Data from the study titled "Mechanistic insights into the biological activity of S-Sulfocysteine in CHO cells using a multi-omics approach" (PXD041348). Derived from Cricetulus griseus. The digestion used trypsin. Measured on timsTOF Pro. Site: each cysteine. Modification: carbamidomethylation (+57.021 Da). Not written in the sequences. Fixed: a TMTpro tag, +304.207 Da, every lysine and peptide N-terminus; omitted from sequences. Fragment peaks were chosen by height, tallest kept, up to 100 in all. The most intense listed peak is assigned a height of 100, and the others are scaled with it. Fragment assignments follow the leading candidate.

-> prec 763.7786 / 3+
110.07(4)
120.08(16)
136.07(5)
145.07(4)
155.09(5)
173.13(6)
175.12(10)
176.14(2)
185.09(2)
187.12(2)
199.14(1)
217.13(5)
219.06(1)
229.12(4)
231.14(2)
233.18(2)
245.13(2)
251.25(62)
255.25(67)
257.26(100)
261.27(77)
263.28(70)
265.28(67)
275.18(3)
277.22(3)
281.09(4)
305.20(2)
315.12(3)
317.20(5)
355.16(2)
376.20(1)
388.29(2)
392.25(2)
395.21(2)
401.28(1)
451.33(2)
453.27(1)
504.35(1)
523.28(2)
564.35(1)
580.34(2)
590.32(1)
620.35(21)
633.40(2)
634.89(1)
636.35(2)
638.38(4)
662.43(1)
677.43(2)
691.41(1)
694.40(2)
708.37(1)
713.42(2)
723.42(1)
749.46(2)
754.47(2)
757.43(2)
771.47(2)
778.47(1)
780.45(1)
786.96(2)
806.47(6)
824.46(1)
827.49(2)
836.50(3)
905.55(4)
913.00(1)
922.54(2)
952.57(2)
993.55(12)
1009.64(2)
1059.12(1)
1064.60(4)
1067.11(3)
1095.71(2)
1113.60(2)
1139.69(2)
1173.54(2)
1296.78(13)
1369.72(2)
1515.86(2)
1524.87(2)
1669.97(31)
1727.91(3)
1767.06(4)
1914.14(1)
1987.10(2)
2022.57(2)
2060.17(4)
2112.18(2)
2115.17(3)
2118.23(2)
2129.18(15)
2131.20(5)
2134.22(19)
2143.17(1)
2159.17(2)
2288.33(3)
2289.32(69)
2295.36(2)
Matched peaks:
y1 175.12
y3 376.20
y5 636.35
y8 993.55
y9(2+) 713.42
y10(2+) 786.96
y11 1669.97
b1 392.25
b3 620.35
b6 1296.78
b9(2+) 827.49
b10 1767.06
b11 1914.14
parent 2289.32
imm. F 120.08
Interpretation: SLDPFKPFIIFSNR
How sure: probable
Molecular formula: C97[13C]14H171N21[15N]4O26
Calculated monoisotopic mass: 2288.3178 Da
Mass error: -1.7 ppm
Cleavages seen: 9 of 13